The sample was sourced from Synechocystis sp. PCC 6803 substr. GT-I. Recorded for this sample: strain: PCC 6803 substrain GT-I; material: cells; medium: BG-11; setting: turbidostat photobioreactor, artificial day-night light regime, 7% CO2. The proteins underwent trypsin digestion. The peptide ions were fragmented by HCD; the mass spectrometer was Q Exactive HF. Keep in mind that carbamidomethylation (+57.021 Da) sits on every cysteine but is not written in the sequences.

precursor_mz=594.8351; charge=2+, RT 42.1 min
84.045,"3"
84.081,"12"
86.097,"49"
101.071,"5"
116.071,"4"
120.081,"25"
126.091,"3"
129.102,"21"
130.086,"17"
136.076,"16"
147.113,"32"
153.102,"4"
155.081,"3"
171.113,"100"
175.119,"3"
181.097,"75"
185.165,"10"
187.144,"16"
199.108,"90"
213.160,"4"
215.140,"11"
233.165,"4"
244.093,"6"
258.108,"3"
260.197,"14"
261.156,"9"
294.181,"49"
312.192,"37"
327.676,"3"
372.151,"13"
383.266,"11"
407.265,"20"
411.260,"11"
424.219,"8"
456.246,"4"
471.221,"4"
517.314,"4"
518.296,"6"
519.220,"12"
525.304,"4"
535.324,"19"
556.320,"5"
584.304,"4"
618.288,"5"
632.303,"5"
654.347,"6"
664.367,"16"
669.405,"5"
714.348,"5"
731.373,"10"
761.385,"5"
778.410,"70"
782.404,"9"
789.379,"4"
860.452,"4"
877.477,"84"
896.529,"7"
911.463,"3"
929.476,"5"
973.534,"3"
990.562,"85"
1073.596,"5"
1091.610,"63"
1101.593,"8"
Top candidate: PTLVNEQFLK, secure
Calculated mass: 1187.6550 Da | Mass error: +0.5 ppm | Backbone bonds with an ion: 9 of 9 | Source protein: Slr0552 protein (slr0552, Q55514) | Neutral mass: 1187.656 Da
Peak labels:
84.045,"3" [E-H2O immonium]
84.081,"12" [K-NH3 immonium]
86.097,"49" [L/I immonium]
101.071,"5" [Q immonium]
116.071,"4" [?]
120.081,"25" [F immonium]
126.091,"3" [?]
129.102,"21" [y1-H2O+]
130.086,"17" [y1-NH3+]
136.076,"16" [?]
147.113,"32" [y1+]
153.102,"4" [?]
155.081,"3" [?]
171.113,"100" [a2+]
175.119,"3" [?]
181.097,"75" [b2-H2O+]
185.165,"10" [int(LV-CO)]
187.144,"16" [int(TL-CO)]
199.108,"90" [b2+]
213.160,"4" [int(LV)]
215.140,"11" [int(TL)]
233.165,"4" [?]
244.093,"6" [int(NE)]
258.108,"3" [int(EQ)]
260.197,"14" [y2+]
261.156,"9" [?]
294.181,"49" [b3-H2O+]
312.192,"37" [b3+]
327.676,"3" [?]
372.151,"13" [int(NEQ)]
383.266,"11" [a4+]
407.265,"20" [y3+]
411.260,"11" [b4+]
424.219,"8" [?]
456.246,"4" [int(LVNE)]
471.221,"4" [int(VNEQ)]
517.314,"4" [y4-H2O+]
518.296,"6" [y4-NH3+]
519.220,"12" [int(NEQF)]
525.304,"4" [b5+]
535.324,"19" [y4+]
556.320,"5" [?]
584.304,"4" [?]
618.288,"5" [?]
632.303,"5" [?]
654.347,"6" [b6+]
664.367,"16" [y5+]
669.405,"5" [?]
714.348,"5" [?]
731.373,"10" [?]
761.385,"5" [y6-NH3+]
778.410,"70" [y6+]
782.404,"9" [b7+]
789.379,"4" [?]
860.452,"4" [y7-NH3+]
877.477,"84" [y7+]
896.529,"7" [?]
911.463,"3" [b8-H2O+]
929.476,"5" [b8+]
973.534,"3" [y8-NH3+]
990.562,"85" [y8+]
1073.596,"5" [y9-H2O+]
1091.610,"63" [y9+]
1101.593,"8" [?]